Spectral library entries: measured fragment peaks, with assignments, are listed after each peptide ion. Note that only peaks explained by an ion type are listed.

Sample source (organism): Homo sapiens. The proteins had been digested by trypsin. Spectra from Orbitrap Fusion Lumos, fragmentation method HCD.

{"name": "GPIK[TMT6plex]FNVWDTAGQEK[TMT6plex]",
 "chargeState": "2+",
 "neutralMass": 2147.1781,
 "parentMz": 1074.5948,
 "ions": [[230.169, 100, "cleaved tag"], [376.275, 50, "y1"], [505.317, 24, "y2"], [625.424, 44, "b4"], [690.395, 25, "y4"], [761.428, 17, "y5"], [772.480, 17, "b5"], [862.477, 53, "y6"], [886.532, 14, "b6"], [977.512, 20, "y7"], [985.598, 16, "b7"], [1066.080, 24, "precursor-17^2+"], [1163.589, 20, "y8"], [1164.584, 26, "y8 isotope"], [1286.701, 19, "b9"]]}
Confidence in the match: high, 99%